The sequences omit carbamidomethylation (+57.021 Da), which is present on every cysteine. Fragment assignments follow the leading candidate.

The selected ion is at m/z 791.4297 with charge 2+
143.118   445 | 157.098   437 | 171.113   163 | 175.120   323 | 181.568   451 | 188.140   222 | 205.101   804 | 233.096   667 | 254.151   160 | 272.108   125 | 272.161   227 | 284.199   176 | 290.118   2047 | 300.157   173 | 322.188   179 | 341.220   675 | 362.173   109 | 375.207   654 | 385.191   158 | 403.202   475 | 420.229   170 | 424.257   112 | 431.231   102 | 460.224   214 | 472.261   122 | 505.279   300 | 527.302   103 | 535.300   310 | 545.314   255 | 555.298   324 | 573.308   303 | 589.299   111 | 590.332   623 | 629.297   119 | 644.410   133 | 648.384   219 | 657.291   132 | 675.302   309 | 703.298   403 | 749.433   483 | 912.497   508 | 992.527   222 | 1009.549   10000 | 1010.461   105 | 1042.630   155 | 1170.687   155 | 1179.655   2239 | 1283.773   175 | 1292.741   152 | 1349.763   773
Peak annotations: {"175.120": "y1", "322.188": "y2", "535.300": "y4", "648.384": "y5", "749.433": "y6", "912.497": "y7", "1009.549": "y8", "505.279": "y8^2+", "1179.655": "y9", "590.332": "y9^2+", "1292.741": "y10", "1349.763": "y11", "233.096": "b2", "290.118": "b3", "403.202": "b4", "573.308": "b5", "992.527": "y8-NH3", "272.108": "b3-H2O", "385.191": "b4-H2O", "555.298": "b5-H2O", "205.101": "a2", "375.207": "a4", "545.314": "a5", "171.113": "internal GI", "284.199": "internal IK[Acetyl]", "341.220": "internal GIK[Acetyl]", "362.173": "internal PYT", "431.231": "internal K[Acetyl]PY", "472.261": "internal MGIK[Acetyl]", "589.299": "internal PYTIN", "143.118": "imm K(ac)"}
Best hit: TMGIK[Acetyl]PYTINVFR
Est. probability: 99%
Modifications: acetylation on K5 | Elemental formula: C73H116N18O19S | Calculated monoisotopic mass: 1580.8385 Da | Mass error: +4.0 ppm | Explained intensity: 86% | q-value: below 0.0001 | From protein: Endoplasmic reticulum transmembrane helix translocase (SPF1, P39986) | Measured neutral mass: 1580.845 Da

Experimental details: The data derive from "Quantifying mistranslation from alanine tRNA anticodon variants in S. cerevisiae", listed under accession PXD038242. In terms of species, the sample is from Saccharomyces cerevisiae. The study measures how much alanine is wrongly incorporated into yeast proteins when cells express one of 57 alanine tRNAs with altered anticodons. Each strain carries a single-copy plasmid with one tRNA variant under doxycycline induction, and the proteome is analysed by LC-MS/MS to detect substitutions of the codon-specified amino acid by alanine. Experimental condition: material: cells; medium: medium lacking leucine and uracil. Protease: trypsin. Which instrument and fragmentation? Orbitrap Eclipse and HCD.